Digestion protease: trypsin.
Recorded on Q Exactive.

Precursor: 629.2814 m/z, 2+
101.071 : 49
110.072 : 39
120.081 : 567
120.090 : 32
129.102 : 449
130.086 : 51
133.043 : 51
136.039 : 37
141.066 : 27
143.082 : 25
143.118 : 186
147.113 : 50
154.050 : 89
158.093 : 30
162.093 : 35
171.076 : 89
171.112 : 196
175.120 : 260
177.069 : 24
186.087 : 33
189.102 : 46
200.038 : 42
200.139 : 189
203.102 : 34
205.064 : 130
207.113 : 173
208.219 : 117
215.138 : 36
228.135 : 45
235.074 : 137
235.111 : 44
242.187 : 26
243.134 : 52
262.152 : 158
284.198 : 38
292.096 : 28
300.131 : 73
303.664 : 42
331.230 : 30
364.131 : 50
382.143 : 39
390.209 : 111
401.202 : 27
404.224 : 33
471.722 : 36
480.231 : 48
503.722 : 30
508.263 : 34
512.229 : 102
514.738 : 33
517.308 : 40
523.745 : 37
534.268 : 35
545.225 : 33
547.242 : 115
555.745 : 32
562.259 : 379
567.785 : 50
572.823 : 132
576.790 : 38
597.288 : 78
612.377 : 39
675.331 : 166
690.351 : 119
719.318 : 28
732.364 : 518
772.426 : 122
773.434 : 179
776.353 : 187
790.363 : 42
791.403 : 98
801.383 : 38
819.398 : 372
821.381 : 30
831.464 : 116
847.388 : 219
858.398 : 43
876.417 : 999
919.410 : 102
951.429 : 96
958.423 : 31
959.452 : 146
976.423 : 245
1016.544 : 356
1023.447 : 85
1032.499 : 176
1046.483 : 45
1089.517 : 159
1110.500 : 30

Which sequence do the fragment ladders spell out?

A neutral mass of 1256.548 Da follows from the precursor at m/z 629.2814 with charge 2+.

The y ions, taken from the C-terminus, build up from water plus a proton (19.018):
y1 175.120: +156.102 = R
y2 262.152: +87.032 = S
y3 390.209: +128.057 = Q
y4 562.259: +172.050 = D(+57.02)
y5 675.331: +113.072 = L/I
y6 732.364: +57.033 = G
y7 819.398: +87.034 = S
y8 876.417: +57.019 = G
y9 1023.447: +147.030 = M(+15.99)
Difference between MH+ and the last y ion: 234.11 = a gap consistent with A + Y, or F + S, or H + P

b-ion series, N-terminus onward, starting at 1.007 (a proton):
b2 235.111: +234.104 = a gap consistent with A + Y, or F + S, or H + P
b3 382.143: +147.032 = M(+15.99)

Together the steps give [234.104]M[Oxidation]GSGLD[Carbamidomethyl]QSR, with each open stretch written as its mass. L stands for leucine or isoleucine, which have the same mass.

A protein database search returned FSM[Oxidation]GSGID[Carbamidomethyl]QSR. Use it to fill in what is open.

Gap 234.104 -> FS (234.100)
The whole peptide comes to 1256.546 Da, against 1256.548 measured.

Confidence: good
Explained peaks: y1 = 175.120 | y2 = 262.152 | y3 = 390.209 | y4 = 562.259 | y5 = 675.331 | y6 = 732.364 | y7 = 819.398 | y8 = 876.417 | y9 = 1023.447 | y9^2 = 512.229 | y10 = 1110.500 | y10^2 = 555.745 | b2 = 235.111 | b3 = 382.143 | y1-NH3 = 158.093 | y4-NH3 = 545.225 | y7-H2O = 801.383 | y7-H2O^2 = 401.202 | y8-H2O = 858.398 | y9-CH4SO = 959.452 | y9-CH4SO^2 = 480.231 | y9-NH3^2 = 503.722 | y10-CH4SO = 1046.483 | y10-CH4SO^2 = 523.745 | y10-NH3^2 = 547.242 | b3-H2O = 364.131 | a2 = 207.113 | int(GI-CO) = 143.118 | int(GI) = 171.112 | int(M[Oxidation]G-CO) = 177.069 | int(M[Oxidation]G) = 205.064 | int(SM[Oxidation]) = 235.074 | int(SM[Oxidation]G) = 292.096 | imm Q = 101.071 | imm F = 120.081